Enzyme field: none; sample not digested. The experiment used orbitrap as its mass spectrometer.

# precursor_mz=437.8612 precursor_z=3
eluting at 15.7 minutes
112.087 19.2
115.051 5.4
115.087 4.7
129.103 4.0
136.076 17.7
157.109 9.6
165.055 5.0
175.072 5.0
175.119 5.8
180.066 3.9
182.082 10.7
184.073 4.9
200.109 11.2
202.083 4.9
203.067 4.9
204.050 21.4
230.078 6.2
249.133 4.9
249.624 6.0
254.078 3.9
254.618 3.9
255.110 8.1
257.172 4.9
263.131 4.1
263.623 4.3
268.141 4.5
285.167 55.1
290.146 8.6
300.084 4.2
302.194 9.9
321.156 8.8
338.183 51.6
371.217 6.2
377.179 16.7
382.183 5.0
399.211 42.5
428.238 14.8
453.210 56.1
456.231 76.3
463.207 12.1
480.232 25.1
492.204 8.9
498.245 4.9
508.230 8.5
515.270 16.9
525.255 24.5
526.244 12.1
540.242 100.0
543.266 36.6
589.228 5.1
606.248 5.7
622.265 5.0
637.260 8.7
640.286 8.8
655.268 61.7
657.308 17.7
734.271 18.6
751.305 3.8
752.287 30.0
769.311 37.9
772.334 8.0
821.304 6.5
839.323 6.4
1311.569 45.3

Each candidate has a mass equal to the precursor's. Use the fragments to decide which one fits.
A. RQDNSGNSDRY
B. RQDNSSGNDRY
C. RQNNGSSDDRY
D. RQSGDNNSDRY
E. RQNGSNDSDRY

Select E (RQNGSNDSDRY). Matched b and y ion counts: 6 for A, 4 for B, 8 for C, 6 for D and 13 for E.

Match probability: 99%
Ions assigned: y1 +Y (182.082) | y2 +R (338.183) | y3 +D (453.210) | y4 +S (540.242) | y5 +D (655.268) | y6 +N (769.311) | b2 +RQ (285.167) | b3 +N (399.211) | b3 2+ (200.109) | b4 +G (456.231) | b5 +S (543.266) | b6 +N (657.308) | b7 +D (772.334) | y2-NH3 (321.156) | y5-H2O (637.260) | y6-H2O (751.305) | y6-NH3 (752.287) | y7-NH3 (839.323) | b2-NH3 (268.141) | b3-NH3 (382.183) | b5-H2O (525.255) | b5-H2O 2+ (263.131) | b5-NH3 2+ (263.623) | b6-NH3 (640.286) | a2 (257.172) | a3 (371.217) | a4 (428.238) | a5 (515.270) | prec (1311.569) | DS-CO internal (175.072) | SN-H2O internal (184.073) | SN internal (202.083) | DS internal (203.067) | ND internal (230.078) | immonium R-NH3 (112.087) | immonium Y (136.076)